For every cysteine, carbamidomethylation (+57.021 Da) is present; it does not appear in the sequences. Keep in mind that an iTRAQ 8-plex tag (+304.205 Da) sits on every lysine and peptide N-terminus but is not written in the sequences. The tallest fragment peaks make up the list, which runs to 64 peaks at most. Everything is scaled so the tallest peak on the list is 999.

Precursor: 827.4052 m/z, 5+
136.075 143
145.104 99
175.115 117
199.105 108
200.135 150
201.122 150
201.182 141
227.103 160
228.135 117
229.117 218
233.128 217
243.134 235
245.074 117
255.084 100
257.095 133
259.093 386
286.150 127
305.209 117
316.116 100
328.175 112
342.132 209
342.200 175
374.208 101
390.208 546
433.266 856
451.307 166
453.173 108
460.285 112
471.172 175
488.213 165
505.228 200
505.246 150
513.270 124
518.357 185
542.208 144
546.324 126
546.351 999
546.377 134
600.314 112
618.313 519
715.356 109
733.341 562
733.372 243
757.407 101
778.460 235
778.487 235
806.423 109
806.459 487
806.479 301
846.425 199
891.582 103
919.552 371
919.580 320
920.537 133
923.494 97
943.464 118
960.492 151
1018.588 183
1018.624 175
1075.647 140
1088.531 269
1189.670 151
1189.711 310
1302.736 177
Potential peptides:
  QLPYLVGNIVEILEMNPEDEAEEDGANIDLDSQR: 90%
Modified residues: only the fixed ones | Elemental formula: C170[13C]7H282N45[15N]O65S | Backbone bonds with an ion: 15 of 33 | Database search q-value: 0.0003 | Observed mass: 4131.990 Da | Order taken from the database: P3-Y4, I9-D24, G25-A26, S32-Q33
Matched peaks: b2 at 546.35 | b1 at 433.27 | y6 at 733.34 | y3 at 390.21 | y5 at 618.31 | internal-EE at 259.09 | b5 at 919.55 | b4 at 806.48 | y10 at 1088.53 | internal-EI at 243.13 | internal-VE at 229.12 | y4 at 505.23 | y7 at 846.43 | a2 at 518.36 | internal-PEDE at 471.17 | b6 at 1018.62 | internal-IVE at 342.20 | y4-NH3 at 488.21 | internal-PE at 227.10 | y8 at 960.49 | b8 at 1189.67 | internal-VE-CO at 201.12 | internal-PEDEA at 542.21 | immonium Y at 136.08 | b7 at 1075.65 | y2-NH3 at 286.15 | y8-NH3 at 943.46 | tag ion at 305.21 | y1 at 175.12 | internal-NI at 228.14 | internal-ED at 245.07 | y5-H2O at 600.31 | internal-PE-CO at 199.11 | internal-LPY at 374.21

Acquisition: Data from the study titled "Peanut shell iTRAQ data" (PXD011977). The sample is from Arachis hypogaea. The sample: run type: fraction series; material: shell; extract: high-pH reversed-phase peptide fraction; itraq channels: mixed treatment conditions. Proteins were proteolysed with trypsin. Acquisition instrument: TripleTOF 5600.